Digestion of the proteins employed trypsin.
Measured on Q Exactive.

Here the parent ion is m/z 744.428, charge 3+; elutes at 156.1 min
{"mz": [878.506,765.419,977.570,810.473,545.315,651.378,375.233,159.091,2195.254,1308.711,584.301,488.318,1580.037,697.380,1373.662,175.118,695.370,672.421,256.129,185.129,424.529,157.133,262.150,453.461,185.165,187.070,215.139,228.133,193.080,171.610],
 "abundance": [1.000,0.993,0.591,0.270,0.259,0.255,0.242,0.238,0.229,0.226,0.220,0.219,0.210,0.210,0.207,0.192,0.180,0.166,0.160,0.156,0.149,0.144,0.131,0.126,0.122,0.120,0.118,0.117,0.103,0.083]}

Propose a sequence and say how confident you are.
LAGPTSVAILTTEVLNYLISR (confidence 99%)

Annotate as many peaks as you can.
175.118	y1
262.150	y2
375.233	y3
488.318	y4
651.378	y5
765.419	y6
878.506	y7
977.570	y8
1308.711	y11
185.129	b2
697.380	b8
810.473	b9
157.133	a2
215.139	int(LT)
228.133	int(LN)
256.129	int(GPT)

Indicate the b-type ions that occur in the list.
b2, b8 and b9.

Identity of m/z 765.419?
The identity of the m/z 765.419 peak is y6: the last 6 residues (NYLISR), charge 1+.

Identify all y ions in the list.
y1, y2, y3, y4, y5, y6, y7, y8 and y11.

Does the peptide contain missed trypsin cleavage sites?
Zero.